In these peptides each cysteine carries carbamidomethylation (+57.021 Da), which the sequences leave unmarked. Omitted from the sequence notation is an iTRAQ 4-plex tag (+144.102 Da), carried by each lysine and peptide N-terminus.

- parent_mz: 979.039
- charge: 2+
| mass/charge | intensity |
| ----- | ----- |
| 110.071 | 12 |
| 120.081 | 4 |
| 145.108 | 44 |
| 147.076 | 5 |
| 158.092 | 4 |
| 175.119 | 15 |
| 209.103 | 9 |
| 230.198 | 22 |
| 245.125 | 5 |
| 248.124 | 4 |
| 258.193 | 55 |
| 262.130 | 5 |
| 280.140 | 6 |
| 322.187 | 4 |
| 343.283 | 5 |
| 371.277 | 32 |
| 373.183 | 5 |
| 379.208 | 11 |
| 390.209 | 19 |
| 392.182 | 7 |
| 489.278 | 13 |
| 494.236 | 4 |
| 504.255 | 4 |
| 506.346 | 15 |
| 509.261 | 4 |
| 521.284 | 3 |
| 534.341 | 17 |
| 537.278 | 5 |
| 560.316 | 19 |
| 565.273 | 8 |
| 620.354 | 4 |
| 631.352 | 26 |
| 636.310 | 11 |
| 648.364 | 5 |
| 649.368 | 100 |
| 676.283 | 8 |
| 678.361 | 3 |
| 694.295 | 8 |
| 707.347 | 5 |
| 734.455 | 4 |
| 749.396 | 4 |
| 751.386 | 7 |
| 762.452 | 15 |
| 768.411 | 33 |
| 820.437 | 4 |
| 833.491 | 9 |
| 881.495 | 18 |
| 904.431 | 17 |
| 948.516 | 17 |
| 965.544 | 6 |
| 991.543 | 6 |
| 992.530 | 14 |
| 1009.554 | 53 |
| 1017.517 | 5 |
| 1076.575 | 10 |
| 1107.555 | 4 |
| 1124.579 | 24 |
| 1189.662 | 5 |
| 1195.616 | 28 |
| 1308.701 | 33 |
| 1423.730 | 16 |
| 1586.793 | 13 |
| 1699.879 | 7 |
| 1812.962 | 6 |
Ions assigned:
175.119  y1
390.209  y4
489.278  y5
560.316  y6
631.352  y7
768.411  y8
881.495  y9
1009.554  y10
1124.579  y11
1195.616  y12
1308.701  y13
1423.730  y14
1586.793  y15
1699.879  y16
258.193  b1
371.277  b2
534.341  b3
649.368  b4
762.452  b5
833.491  b6
948.516  b7
1076.575  b8
1189.662  b9
158.092  y1-NH3
245.125  y2-NH3
373.183  y4-NH3
751.386  y8-NH3
991.543  y10-H2O
992.530  y10-NH3
1107.555  y11-NH3
230.198  a1
343.283  a2
506.346  a3
734.455  a5
209.103  HA internal
280.140  HAA internal
322.187  LHA internal
379.208  QLH internal
392.182  LYD internal
494.236  DQLH internal
110.071  H immonium
145.108  cleaved tag
ID: LLYDLADQLHAAVGASR
Estimated confidence: 99%
Chemical formula: C84[13C]3H141N24[15N]O26
Calculated mass: 1956.0551 Da
Explained intensity: 86%
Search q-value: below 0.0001
From protein: Electron transfer flavoprotein subunit alpha, mitochondrial (Etfa, Q99LC5)
Protein's organism: Mus musculus
Measured neutral mass: 1956.063 Da

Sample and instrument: Material from Mus musculus was analysed. Experimental condition: material: sperm; itraq mix: Cmtm4 knockout and wild type. The peptides result from digestion with trypsin. Spectra were acquired on Q Exactive.